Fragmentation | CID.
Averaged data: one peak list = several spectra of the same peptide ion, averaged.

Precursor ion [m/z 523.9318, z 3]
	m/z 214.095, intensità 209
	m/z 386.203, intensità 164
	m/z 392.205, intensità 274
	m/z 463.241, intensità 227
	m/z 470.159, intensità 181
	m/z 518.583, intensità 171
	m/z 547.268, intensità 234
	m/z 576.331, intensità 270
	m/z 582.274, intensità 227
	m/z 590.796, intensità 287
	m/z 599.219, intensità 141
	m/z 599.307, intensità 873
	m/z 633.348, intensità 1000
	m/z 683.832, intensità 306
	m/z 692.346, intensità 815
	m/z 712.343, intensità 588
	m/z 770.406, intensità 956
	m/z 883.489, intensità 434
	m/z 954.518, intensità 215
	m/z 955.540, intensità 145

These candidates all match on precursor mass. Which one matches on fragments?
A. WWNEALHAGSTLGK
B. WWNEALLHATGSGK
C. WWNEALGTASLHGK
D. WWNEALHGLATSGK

D = WWNEALHGLATSGK. Count the b and y ions that match: 8 for A, 7 for B, 7 for C and 11 for D.

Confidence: secure, 99%
Peaks accounted for: 392.205 is y4+, 463.241 is y5+, 576.331 is y6+, 633.348 is y7+, 770.406 is y8+, 883.489 is y9+, 954.518 is y10+, 599.307 is y12++, 692.346 is y13++, 683.832 is b12++, 712.343 is b13++, 590.796 is y12-NH3++, 599.219 is b4-NH3+